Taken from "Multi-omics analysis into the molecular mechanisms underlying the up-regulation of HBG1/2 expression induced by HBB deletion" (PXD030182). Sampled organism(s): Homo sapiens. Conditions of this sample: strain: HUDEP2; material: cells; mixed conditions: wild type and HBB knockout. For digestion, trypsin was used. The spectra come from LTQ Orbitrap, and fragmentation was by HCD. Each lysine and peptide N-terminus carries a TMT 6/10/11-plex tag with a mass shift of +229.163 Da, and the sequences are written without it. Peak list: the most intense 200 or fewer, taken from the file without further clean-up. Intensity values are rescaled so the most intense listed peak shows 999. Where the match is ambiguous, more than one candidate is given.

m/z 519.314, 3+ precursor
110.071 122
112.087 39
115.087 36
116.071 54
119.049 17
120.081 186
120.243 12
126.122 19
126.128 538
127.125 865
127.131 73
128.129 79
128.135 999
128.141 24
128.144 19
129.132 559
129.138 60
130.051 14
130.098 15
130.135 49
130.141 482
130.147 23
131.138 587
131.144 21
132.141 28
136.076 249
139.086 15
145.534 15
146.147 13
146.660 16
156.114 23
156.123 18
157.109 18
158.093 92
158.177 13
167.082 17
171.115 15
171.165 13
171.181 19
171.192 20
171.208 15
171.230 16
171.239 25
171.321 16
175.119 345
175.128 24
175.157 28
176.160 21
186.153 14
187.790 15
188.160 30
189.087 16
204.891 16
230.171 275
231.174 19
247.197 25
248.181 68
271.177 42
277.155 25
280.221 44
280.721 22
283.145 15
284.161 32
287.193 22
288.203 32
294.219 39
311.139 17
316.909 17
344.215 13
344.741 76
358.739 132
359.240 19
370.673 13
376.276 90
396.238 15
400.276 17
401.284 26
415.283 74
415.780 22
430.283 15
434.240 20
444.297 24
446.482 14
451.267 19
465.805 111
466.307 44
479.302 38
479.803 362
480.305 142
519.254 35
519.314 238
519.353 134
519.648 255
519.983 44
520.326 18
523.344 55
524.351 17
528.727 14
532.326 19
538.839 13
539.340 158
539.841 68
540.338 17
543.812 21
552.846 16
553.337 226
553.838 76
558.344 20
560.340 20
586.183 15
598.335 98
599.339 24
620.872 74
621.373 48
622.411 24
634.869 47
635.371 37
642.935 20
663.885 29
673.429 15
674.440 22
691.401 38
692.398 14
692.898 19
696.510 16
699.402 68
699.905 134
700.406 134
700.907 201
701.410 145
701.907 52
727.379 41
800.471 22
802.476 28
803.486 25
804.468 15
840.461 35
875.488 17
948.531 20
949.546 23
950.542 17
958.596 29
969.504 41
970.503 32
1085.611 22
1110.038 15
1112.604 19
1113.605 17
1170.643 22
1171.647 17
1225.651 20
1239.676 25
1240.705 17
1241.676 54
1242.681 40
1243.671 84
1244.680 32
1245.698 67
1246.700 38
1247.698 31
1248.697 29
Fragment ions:
112.087,imm. R-NH3
120.081,imm. F
126.122,tag reporter
126.128,tag reporter
127.125,tag reporter
127.131,tag reporter
128.129,tag reporter
128.135,tag reporter
128.141,tag reporter
129.132,tag reporter
129.138,tag reporter
130.135,tag reporter
130.141,tag reporter
130.147,tag reporter
131.138,tag reporter
131.144,tag reporter
132.141,tag reporter iso1
136.076,imm. Y
157.109,y1-H2O
158.093,y1-NH3
175.119,y1
230.171,whole tag
231.174,whole tag iso1
271.177,y2-NH3
277.155,internal-YL
283.145,internal-FY-CO
288.203,y2
294.219,b1++
311.139,internal-FY
358.739,b2++
359.240,b2++ iso1
415.283,b3++
415.780,b3++ iso1
434.240,y3-NH3
451.267,y3
479.803,b4++
480.305,b4++ iso1
519.314,precursor+++
519.648,precursor+++ iso1
519.983,precursor+++ iso2
553.337,b5++
553.838,b5++ iso1
598.335,y4
599.339,y4 iso1
634.869,b6++
635.371,b6++ iso1
727.379,y5
840.461,y6
958.596,b4
969.504,y7
970.503,y7 iso1
Suggested sequence: KELEFYLR
Confidence: 0.99
PTMs: only the fixed ones
Molecular formula: C68[13C]8H120N14[15N]2O18
Calculated monoisotopic mass: 1554.9176 Da
Share of listed intensity explained: 67%
Organism: Homo sapiens
Neutral mass: 1554.920 Da